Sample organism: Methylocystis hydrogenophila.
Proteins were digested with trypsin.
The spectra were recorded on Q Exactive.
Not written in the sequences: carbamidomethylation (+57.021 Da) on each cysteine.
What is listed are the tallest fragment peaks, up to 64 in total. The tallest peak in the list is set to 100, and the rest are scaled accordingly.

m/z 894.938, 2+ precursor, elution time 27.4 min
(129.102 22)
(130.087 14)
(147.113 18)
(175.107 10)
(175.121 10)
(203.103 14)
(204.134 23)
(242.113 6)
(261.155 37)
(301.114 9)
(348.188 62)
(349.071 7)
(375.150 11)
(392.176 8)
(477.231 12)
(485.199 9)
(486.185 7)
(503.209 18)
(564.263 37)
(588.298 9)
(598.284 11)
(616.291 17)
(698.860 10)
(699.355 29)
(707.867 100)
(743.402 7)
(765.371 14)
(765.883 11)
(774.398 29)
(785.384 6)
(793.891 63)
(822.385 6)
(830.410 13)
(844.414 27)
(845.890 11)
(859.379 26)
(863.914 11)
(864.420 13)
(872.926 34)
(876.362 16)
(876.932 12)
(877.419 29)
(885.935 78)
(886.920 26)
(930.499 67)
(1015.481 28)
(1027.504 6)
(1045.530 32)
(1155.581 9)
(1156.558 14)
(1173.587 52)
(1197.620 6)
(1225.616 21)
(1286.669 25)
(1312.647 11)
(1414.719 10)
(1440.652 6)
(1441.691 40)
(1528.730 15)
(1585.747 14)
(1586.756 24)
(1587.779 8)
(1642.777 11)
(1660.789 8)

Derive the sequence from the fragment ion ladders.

The precursor ion at m/z 894.938 carries charge 2+, so its neutral mass is 1787.861 Da.

y series, read from the C-terminus, starting from water plus a proton (19.018):
y1 147.113: +128.095 = K
y2 204.134: +57.021 = G
y3 261.155: +57.021 = G
y4 348.188: +87.033 = S
y5 477.231: +129.043 = E
y6 564.263: +87.032 = S
y8 774.398: +210.135 = a mass that would fit L/I + P
y9 930.499: +156.101 = R
y10 1045.530: +115.031 = D
y11 1173.587: +128.057 = Q
y12 1286.669: +113.082 = L/I
y13 1414.719: +128.050 = Q
From the last y ion to the intact peptide (MH+): 374.15 = an unassigned stretch

From a start of one proton (1.007), the b ions read from the N-terminal end:
b2 203.103: +202.096 = a mass that would fit A + M, or T + T
b4 375.150: +172.047 = a mass that would fit D + G
b5 503.209: +128.059 = Q
b6 616.291: +113.082 = L/I
b8 859.379: +243.088 = a mass that would fit D + Q, or E + N, or G + W
b9 1015.481: +156.102 = R
b11 1225.616: +210.135 = a mass that would fit L/I + P
b12 1312.647: +87.031 = S
b13 1441.691: +129.044 = E
b14 1528.730: +87.039 = S
b15 1585.747: +57.017 = G
b16 1642.777: +57.030 = G
The gap from the last b ion to the whole peptide (MH+, less water) is 128.08, which corresponds to K

Result: {202.096}{172.047}QLQDR{210.135}SESGGK, incomplete where a mass is shown. L stands for leucine or isoleucine, which have the same mass.

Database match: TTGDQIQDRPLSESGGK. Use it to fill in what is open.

Gap 202.096 -> TT (202.095)
Gap 172.047 -> GD (172.048)
Gap 210.135 -> PL (210.137)
Its calculated mass is 1787.865 Da, and the precursor gives 1787.861.

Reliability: 0.99
Annotated peaks: 129.102 y1-18, 130.087 y1-17, 147.113 y1, 175.107 a2, 203.103 b2, 204.134 y2, 242.113 b3-18, 261.155 y3, 301.114 int. GDQ, 348.188 y4, 375.150 b4, 477.231 y5, 485.199 b5-18, 486.185 b5-17, 503.209 b5, 564.263 y6, 588.298 a6, 598.284 b6-18, 616.291 b6, 698.860 y13-18^2, 699.355 y13-17^2, 707.867 y13^2, 774.398 y8, 785.384 y15-17^2, 793.891 y15^2, 844.414 y16^2, 859.379 b8, 885.935 prec-18^2, 930.499 y9, 1015.481 b9, 1045.530 y10, 1155.581 y11-18, 1156.558 y11-17, 1173.587 y11, 1197.620 a11, 1225.616 b11, 1286.669 y12, 1312.647 b12, 1414.719 y13, 1441.691 b13, 1528.730 b14, 1585.747 b15, 1586.756 b15 M+1, 1642.777 b16